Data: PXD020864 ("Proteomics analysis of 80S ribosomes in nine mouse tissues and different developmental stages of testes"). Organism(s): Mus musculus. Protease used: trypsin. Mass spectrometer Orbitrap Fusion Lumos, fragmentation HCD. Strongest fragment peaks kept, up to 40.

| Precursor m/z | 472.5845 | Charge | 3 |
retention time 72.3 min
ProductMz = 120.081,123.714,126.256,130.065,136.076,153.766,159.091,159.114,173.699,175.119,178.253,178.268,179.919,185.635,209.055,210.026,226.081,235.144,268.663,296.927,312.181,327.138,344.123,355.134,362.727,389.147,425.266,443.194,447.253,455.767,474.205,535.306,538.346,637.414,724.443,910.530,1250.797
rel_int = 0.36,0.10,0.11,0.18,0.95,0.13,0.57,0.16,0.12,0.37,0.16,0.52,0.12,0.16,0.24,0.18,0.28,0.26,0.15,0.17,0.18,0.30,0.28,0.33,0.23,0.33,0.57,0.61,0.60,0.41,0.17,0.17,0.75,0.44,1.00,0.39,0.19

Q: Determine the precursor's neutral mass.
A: 1414.732 Da. Working: subtract the proton mass 1.00728 from the m/z, then multiply by 3.

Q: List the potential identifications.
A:
1. ENYVWSVLLHR [0.99]

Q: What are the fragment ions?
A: 175.119 [y1] | 312.181 [y2] | 425.266 [y3] | 538.346 [y4] | 637.414 [y5] | 724.443 [y6] | 362.727 [y6 2+] | 910.530 [y7] | 455.767 [y7 2+] | 447.253 [y7-NH3 2+] | 226.081 [b2-H2O] | 389.147 [b3-H2O] | 136.076 [Y immonium] | 159.091 [W immonium]

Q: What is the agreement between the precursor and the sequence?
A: That is an error of -2.9 ppm, since the calculated m/z is 472.5859.

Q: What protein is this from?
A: Golgi-specific brefeldin A-resistance guanine nucleotide exchange factor 1 (Gbf1, Q6DFZ1), residues 896 to 906.